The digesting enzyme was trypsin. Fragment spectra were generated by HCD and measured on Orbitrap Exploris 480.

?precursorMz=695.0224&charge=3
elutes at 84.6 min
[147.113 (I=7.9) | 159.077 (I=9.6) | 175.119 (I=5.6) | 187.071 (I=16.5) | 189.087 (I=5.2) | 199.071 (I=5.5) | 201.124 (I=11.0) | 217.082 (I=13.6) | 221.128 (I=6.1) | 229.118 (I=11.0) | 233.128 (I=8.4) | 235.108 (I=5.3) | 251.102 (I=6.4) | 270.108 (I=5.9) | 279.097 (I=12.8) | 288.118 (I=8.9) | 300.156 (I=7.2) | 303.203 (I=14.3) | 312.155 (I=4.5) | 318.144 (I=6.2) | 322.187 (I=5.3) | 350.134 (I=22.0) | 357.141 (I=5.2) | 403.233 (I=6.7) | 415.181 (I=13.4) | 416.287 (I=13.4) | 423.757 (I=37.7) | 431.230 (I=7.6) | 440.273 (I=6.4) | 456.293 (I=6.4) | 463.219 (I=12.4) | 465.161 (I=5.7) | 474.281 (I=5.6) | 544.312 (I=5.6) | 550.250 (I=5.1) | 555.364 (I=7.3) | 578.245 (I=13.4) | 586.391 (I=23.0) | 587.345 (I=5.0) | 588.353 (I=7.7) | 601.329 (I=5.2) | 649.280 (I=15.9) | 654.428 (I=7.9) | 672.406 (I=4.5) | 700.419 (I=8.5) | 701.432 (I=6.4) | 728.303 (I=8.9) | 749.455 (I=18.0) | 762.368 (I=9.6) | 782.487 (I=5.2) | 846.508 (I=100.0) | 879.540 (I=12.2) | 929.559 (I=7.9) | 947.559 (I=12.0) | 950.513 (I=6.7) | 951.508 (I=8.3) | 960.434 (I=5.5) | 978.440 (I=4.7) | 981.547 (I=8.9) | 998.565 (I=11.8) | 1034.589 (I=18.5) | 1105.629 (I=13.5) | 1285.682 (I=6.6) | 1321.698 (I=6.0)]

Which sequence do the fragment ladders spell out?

The precursor at m/z 695.0224 with charge 3+ has a neutral mass of 2082.045 Da.

Here is the y series, read from the C-terminus and starting from water plus a proton (19.018):
y1 147.113: +128.095 = K
y? 303.203: +156.090 = a gap consistent with R, or G + V
y? 416.287: +113.084 = L/I
y? 586.391: +170.104 = a gap consistent with A + V, or G + L/I
y? 749.455: +163.064 = Y
y? 846.508: +97.053 = P
y? 947.559: +101.051 = T
y? 1034.589: +87.030 = S
y? 1105.629: +71.040 = A
y? 1321.698: +216.069 = a gap consistent with D + T, or E + S
Whole peptide (MH+) minus the last y ion: 761.35 = an unresolved gap

Take a proton (1.007) as the start and read the b series from the N-terminus:
b? 187.071: +186.064 = a gap consistent with W, or A + D, or E + G
b? 300.156: +113.085 = L/I
b? 415.181: +115.025 = D
b? 578.245: +163.064 = Y
b? 649.280: +71.035 = A
b? 762.368: +113.088 = L/I
b? 978.440: +216.072 = a gap consistent with D + T, or E + S

That gives [186.064]LDYAL[216.072]ASTPY[170.104]L[156.090]K; these steps do not settle the rest. L is written for L/I.

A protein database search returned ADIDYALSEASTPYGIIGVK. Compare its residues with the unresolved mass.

186.064: AD, 186.064 by calculation
216.072: SE, 216.075 by calculation
170.104: GI, 170.106 by calculation
156.090: GV, 156.090 by calculation
Its calculated mass is 2082.052 Da, and the precursor gives 2082.045.

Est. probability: 0.99
Labelled peaks: y1 = 147.113, a2 = 159.077, b2 = 187.071, internal-ST = 189.087, internal-SE-18 = 199.071, internal-LS = 201.124, internal-SE = 217.082, internal-DI = 229.118, internal-YA = 235.108, internal-DY-28 = 251.102, internal-SEA-18 = 270.108, internal-DY = 279.097, internal-SEA = 288.118, b3 = 300.156, y3 = 303.203, internal-PYG = 318.144, internal-DYA = 350.134, b4 = 415.181, y4 = 416.287, y8^2 = 423.757, internal-PYGI = 431.230, internal-IDYA = 463.219, y9^2 = 474.281, y11-18^2 = 544.312, a5 = 550.250, b5 = 578.245, y6 = 586.391, b6 = 649.280, y7 = 749.455, b7 = 762.368, y8 = 846.508, y9 = 947.559, b9-18 = 960.434, b9 = 978.440, y10 = 1034.589, y11 = 1105.629, y13 = 1321.698
Likely interfering peptide: YNAIEANTVLNPGAVVALPR/3 at m/z 694.71, with y1 = 175.119, y4 = 456.293, y5 = 555.364, y6 = 654.428, y8 = 782.487, y9 = 879.540